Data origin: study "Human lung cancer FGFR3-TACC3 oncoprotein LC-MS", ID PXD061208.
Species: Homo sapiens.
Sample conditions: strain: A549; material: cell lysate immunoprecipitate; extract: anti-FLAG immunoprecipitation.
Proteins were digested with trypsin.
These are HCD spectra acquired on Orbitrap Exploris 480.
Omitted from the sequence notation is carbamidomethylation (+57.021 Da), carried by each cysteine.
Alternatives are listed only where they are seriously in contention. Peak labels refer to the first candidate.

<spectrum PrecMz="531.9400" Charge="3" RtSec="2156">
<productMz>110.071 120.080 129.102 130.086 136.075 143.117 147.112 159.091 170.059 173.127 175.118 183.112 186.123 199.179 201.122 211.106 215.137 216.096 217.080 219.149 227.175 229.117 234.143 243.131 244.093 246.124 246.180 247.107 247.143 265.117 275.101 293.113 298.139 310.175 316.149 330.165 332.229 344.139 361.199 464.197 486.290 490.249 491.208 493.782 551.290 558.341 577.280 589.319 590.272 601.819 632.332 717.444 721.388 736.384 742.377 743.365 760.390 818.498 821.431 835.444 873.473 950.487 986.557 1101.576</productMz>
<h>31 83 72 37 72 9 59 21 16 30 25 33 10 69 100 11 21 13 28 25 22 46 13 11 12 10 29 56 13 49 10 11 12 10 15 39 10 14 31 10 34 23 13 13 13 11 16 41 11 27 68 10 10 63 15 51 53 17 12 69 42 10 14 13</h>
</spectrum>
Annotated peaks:
y1-H2O	129.102
immonium Y	136.075
y6	632.332
y1	147.112
y7	760.390
y7-NH3	743.365
a2	265.117
y8	873.473
TDL internal	330.165
y1-NH3	130.086
y11++	601.819
y7-H2O	742.377
VTD internal	316.149
y9	986.557
y9++	493.782
y10	1101.576
y10++	551.290
VTD-H2O internal	298.139
b2	293.113
b2-H2O	275.101
y3	332.229
Sequence: EYVTDLLQGNEGKK - very strong
Modified residues: none; Elemental formula: C69H112N18O25; Theoretical neutral mass: 1592.8046 Da; Precursor error: -4.0 ppm; Bond coverage: 9 of 13; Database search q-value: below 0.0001; Species: Homo sapiens; Measured neutral mass: 1592.798 Da